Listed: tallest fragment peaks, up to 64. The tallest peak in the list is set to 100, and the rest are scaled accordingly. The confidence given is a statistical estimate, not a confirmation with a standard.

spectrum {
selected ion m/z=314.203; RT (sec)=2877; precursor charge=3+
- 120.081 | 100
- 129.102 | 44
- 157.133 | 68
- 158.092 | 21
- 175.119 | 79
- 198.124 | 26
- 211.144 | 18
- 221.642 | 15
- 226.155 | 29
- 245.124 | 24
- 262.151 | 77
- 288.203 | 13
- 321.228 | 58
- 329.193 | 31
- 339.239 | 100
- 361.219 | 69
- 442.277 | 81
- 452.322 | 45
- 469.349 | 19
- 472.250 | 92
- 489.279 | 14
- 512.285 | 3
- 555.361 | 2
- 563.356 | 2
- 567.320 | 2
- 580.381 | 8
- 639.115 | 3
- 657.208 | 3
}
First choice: KPLLQVSR
Match confidence: confident, 99%
Modified residues: none; Elemental formula: C42H77N13O11; Explained intensity: 61%; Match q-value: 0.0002; Source protein: Myosin-9 (MYH9, P35579); Position in protein: 835-842; Species: Homo sapiens; Precursor neutral mass: 939.587 Da; Order not shown by the fragments: K1-P2
Peak annotations: 158.092 y1-NH3, 175.119 y1, 211.144 internal PL, 226.155 b2, 245.124 y2-NH3, 262.151 y2, 321.228 b3-H2O, 339.239 b3, 361.219 y3, 452.322 b4, 472.250 y4-NH3, 489.279 y4, 563.356 b5-NH3, 580.381 b5

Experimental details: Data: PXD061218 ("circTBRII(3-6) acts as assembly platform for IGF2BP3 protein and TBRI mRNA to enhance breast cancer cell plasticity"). The specimen is from Homo sapiens. Sample conditions: strain: MDA-MB-231; material: cell lysate; extract: RNA pull-down with biotinylated antisense probe, on-bead tryptic digest. Protein cleavage by trypsin. Which instrument and fragmentation? Orbitrap Exploris 480 and HCD.